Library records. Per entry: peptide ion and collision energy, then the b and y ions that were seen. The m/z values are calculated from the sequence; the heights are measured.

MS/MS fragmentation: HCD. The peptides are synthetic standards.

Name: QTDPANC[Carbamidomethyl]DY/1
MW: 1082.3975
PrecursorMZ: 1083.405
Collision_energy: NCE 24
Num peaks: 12
345.140 3 b3
442.193 1 b4
457.139 7 y3
513.230 9 b5
571.182 14 y4
627.273 18 b6
642.219 1 y5
739.272 100 y6
787.304 16 b7
854.299 25 y7
902.331 13 b8
955.346 2 y8

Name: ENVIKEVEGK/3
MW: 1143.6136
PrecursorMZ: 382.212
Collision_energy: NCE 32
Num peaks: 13
147.113 61 y1
204.134 100 y2
244.093 12 b2
333.177 40 y3
343.161 5 b3
345.195 34 y6(2+)
401.737 12 y7(2+)
406.729 3 b7(2+)
432.245 32 y4
451.271 5 y8(2+)
561.288 67 y5
689.383 50 y6
802.467 11 y7

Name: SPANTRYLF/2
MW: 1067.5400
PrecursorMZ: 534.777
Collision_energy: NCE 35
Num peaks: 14
166.086 20 y1
185.092 39 b2
256.129 14 b3
279.170 4 y2
314.164 7 b6(2+)
491.261 18 y8(2+)
598.335 5 y4
627.321 10 b6
699.382 23 y5
790.384 11 b7
813.425 70 y6
884.462 100 y7
903.468 5 b8
981.515 5 y8

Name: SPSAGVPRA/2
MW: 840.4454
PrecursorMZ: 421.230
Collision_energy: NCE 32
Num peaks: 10
185.092 40 b2
272.124 32 b3
329.188 11 y7(2+)
343.161 10 b4
343.209 22 y3
377.714 49 y8(2+)
442.277 13 y4
499.299 99 y5
570.336 52 y6
657.368 100 y7

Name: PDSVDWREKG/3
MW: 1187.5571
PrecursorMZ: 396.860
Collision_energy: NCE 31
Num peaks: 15
204.134 9 y2
213.087 24 b2
300.119 20 b3
338.182 100 y5(2+)
395.696 8 y6(2+)
399.187 4 b4
445.230 11 y7(2+)
488.746 18 y8(2+)
489.278 17 y4
493.222 2 b8(2+)
514.214 16 b5
546.259 24 y9(2+)
675.357 40 y5
790.384 58 y6
889.453 9 y7

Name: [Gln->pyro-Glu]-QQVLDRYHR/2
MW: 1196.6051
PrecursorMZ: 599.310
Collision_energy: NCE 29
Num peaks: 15
175.119 67 y1
240.098 9 b2
312.178 7 y2
316.175 100 y4(2+)
339.166 14 b3
373.688 1 y5(2+)
430.230 3 y6(2+)
452.250 1 b4
475.241 7 y3
479.764 2 y7(2+)
512.254 3 b8(2+)
567.277 4 b5
723.378 5 b6
886.442 5 b7
1023.501 49 b8

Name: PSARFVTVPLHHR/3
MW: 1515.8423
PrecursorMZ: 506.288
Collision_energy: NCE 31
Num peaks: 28
175.119 22 y1
185.092 2 b2
225.122 12 y3(2+)
280.153 2 b5(2+)
281.664 2 y4(2+)
312.178 12 y2
329.687 11 b6(2+)
330.190 76 y5(2+)
379.725 3 y6(2+)
380.211 27 b7(2+)
412.230 2 b4
429.745 7 b8(2+)
430.248 4 y7(2+)
449.237 31 y3
478.272 5 b9(2+)
559.299 2 b5
562.321 13 y4
603.343 1 b11(2+)
658.367 7 b6
659.374 100 y5
666.886 5 y11(2+)
710.402 16 y12(2+)
758.442 4 y6
759.415 30 b7
858.483 26 b8
859.490 13 y7
1068.620 3 b10
1205.679 1 b11

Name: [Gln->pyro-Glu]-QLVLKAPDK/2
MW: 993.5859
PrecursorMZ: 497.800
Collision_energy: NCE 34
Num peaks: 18
147.113 41 y1
225.123 7 b2
262.140 19 y2
279.666 5 y5(2+)
324.192 41 b3
336.208 22 y6(2+)
359.193 100 y3
385.742 21 y7(2+)
430.230 84 y4
437.276 8 b4
442.284 2 y8(2+)
558.325 52 y5
565.371 3 b5
636.408 20 b6
671.409 39 y6
733.461 1 b7
770.477 7 y7
848.488 5 b8

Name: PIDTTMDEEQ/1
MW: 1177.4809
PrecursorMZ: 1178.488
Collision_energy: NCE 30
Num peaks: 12
147.076 10 y1
211.144 24 b2
276.119 7 y2
326.171 100 b3
427.219 36 b4
528.266 31 b5
651.229 8 y5
659.307 17 b6
752.277 6 y6
774.334 71 b7
903.376 26 b8
1032.419 21 b9

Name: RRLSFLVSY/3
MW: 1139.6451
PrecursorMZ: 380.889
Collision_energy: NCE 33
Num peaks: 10
157.108 4 b2(2+)
182.081 96 y1
257.166 10 b4(2+)
269.113 23 y2
330.701 39 b5(2+)
387.243 100 b6(2+)
436.777 27 b7(2+)
480.293 11 b8(2+)
660.394 18 b5
773.478 30 b6